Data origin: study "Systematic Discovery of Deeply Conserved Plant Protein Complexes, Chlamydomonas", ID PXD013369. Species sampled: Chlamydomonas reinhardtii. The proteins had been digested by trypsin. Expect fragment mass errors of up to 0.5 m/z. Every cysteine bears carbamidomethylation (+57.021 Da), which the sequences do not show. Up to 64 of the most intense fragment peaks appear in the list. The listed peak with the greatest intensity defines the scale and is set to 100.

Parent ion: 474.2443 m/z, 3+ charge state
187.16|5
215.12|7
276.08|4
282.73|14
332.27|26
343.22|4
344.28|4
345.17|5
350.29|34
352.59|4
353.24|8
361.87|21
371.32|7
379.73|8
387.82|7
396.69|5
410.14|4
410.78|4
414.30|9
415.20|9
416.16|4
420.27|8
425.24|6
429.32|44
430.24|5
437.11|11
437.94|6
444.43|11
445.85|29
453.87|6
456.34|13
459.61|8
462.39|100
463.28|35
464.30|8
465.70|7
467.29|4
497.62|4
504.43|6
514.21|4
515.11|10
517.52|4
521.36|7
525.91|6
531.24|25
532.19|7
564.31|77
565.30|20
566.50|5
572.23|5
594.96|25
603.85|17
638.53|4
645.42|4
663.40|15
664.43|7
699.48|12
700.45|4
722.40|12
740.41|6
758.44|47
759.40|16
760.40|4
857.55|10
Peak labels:
- 187.16: a2
- 215.12: b2
- 282.73: y5^2
- 332.27: y6^2
- 343.22: b4
- 345.17: y3-NH3
- 379.73: b9^2
- 396.69: y7^2
- 414.30: b5
- 420.27: b10-H2O^2
- 425.24: y8^2
- 429.32: b10^2
- 453.87: y9^2
- 463.28: y4
- 464.30: y4 M+1
- 504.43: y10^2
- 564.31: y5
- 565.30: y5 M+1
- 572.23: b7
- 594.96: y13-H2O^2
- 603.85: y13^2
- 663.40: y6
- 664.43: y6 M+1
- 740.41: b9-H2O
- 758.44: b9
- 759.40: b9 M+1
- 857.55: b10
Plausible peptides:
  LTGAATGGEVTTNTK | 99%
Elemental formula: C58H101N17O24; Mass error: -6.7 ppm; Explained intensity: 51%; Backbone bonds with an ion: 9 of 14; From protein: Uncharacterized protein (CHLRE_09g406600v5, A8J7S1); Location: 294-308; Taxon: Chlamydomonas reinhardtii; Observed mass: 1419.711 Da; Residues the ladder does not order: L1-T2, G3-A4, T12-K15